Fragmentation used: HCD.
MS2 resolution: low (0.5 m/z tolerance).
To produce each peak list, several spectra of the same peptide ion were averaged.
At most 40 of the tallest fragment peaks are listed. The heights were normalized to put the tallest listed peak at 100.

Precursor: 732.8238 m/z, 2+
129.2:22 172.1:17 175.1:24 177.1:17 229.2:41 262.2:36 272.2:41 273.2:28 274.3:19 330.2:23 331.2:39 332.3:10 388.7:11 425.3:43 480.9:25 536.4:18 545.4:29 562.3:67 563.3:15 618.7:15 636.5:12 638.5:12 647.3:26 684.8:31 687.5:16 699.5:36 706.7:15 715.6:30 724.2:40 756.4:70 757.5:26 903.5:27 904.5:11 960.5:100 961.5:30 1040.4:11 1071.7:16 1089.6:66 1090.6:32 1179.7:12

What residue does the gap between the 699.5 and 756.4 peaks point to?
Delta = 56.9; match: glycine (G) (residue mass 57.0).

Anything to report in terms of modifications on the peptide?
Negative.

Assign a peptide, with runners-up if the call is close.
GNGFEGFGHHYSR
How sure: very high, 99%

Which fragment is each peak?
960.5 -> y8+ | 756.4 -> y6+ | 562.3 -> y4+ or b6+ | 1089.6 -> y9+ | 425.3 -> y3+ | 229.2 -> b3+ | 724.2 -> precursor-H2O++ | 262.2 -> y2+ | 699.5 -> y5+ | 1090.6 -> y9+ isotope | 961.5 -> y8+ isotope | 545.4 -> y9++ | 903.5 -> y7+ or b9+ | 757.5 -> y6+ isotope | 647.3 -> y11++ | 480.9 -> y8++ | 175.1 -> y1+ | 536.4 -> y9-H2O++ | 172.1 -> b2+ | 618.7 -> y10++ | 638.5 -> y11-H2O++ | 1040.4 -> b10+

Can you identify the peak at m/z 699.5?
For m/z 699.5, the assignment is y5+: the last 5 residues (HHYSR), charge 1+.